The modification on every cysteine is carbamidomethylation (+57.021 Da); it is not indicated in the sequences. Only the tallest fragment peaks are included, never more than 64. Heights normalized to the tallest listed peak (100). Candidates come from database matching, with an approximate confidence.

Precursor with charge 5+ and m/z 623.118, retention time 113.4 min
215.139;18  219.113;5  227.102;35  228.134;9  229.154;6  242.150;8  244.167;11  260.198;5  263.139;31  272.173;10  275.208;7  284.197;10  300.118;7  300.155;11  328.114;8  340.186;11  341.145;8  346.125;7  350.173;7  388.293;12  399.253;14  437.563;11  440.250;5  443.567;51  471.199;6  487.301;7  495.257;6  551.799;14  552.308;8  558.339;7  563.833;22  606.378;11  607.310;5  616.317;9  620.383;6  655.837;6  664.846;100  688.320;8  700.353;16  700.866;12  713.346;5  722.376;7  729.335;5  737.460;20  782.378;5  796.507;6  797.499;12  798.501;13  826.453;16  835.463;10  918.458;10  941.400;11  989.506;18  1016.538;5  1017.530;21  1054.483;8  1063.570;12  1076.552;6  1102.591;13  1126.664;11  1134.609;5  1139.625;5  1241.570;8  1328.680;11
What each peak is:
275.208: y2 +KK
388.293: y3 +I
989.506: y8
495.257: y8++
1102.591: y9 +I
551.799: y9++
616.317: y10++ +E
1328.680: y11 +P
664.846: y11++
443.567: y11+++
688.320: b7
1241.570: b11
713.346: b13++ +LA
607.310: y10-H2O++
655.837: y11-H2O++
244.167: a3
340.186: int PEI
Sequences that fit:
* ALSTEADFYDKLASSLAPEIYGHEDIKK (fairly high)
Modified residues: none | Monoisotopic mass: 3110.5448 Da | Explained intensity: 37% | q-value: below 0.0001 | Species: Nematostella vectensis | Precursor neutral mass: 3110.554 Da

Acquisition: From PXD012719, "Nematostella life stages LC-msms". Source organism: Nematostella vectensis. The proteins had been digested by trypsin. These are HCD spectra acquired on Q Exactive.